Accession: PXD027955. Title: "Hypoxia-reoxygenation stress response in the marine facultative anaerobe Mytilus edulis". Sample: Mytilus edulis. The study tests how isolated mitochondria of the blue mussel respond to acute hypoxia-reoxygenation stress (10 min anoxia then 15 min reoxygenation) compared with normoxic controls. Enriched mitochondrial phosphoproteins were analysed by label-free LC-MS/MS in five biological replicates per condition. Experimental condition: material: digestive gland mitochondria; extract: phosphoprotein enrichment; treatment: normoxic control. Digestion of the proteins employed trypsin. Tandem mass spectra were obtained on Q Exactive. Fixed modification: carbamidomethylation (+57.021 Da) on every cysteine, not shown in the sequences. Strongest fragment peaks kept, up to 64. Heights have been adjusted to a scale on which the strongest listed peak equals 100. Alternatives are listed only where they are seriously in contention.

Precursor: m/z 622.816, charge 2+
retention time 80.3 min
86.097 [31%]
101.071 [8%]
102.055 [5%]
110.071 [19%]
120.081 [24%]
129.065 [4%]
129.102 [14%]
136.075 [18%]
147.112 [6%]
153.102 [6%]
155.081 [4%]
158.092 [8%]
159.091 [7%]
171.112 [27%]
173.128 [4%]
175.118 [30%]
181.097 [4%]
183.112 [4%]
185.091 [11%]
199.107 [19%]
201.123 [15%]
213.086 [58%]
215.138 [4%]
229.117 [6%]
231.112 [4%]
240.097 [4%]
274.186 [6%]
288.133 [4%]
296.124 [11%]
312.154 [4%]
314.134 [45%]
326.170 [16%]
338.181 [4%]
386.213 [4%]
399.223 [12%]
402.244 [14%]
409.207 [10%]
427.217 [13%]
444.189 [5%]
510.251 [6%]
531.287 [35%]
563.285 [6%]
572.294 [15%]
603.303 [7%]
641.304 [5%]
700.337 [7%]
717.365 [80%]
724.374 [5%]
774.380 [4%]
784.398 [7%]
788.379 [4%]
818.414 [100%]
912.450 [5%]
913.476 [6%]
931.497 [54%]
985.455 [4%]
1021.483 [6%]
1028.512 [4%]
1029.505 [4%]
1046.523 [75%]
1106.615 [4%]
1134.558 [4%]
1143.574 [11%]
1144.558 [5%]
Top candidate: TPDLTWEQVR
Assignment confidence: 99%
Mods: none; Calculated mass: 1243.6197 Da; Explained intensity: 80%; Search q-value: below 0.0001; Protein match: Adenosylhomocysteinase (MEDL_33591, A0A8S3SIQ8); Protein positions: 334-343; Taxon: Mytilus edulis; Observed mass: 1243.617 Da; Order not fixed by the main ion series: none
Labelled peaks: 86.097 [immonium L/I] | 101.071 [immonium Q] | 102.055 [immonium E] | 158.092 [y1-NH3] | 159.091 [immonium W] | 171.112 [a2] | 175.118 [y1] | 181.097 [b2-H2O] | 185.091 [internal PD-CO] | 199.107 [b2] | 201.123 [internal DL-CO] | 213.086 [internal PD] | 215.138 [internal LT] | 229.117 [internal DL] | 274.186 [y2] | 288.133 [internal TW] | 296.124 [b3-H2O] | 314.134 [b3] | 326.170 [internal PDL] | 399.223 [a4] | 402.244 [y3] | 409.207 [b4-H2O] | 427.217 [b4] | 444.189 [internal WEQ] | 510.251 [b5-H2O] | 531.287 [y4] | 563.285 [y9-H2O(2+)] | 572.294 [y9(2+)] | 700.337 [y5-NH3] | 717.365 [y5] | 818.414 [y6] | 931.497 [y7] | 1028.512 [y8-H2O] | 1029.505 [y8-NH3] | 1046.523 [y8] | 1143.574 [y9]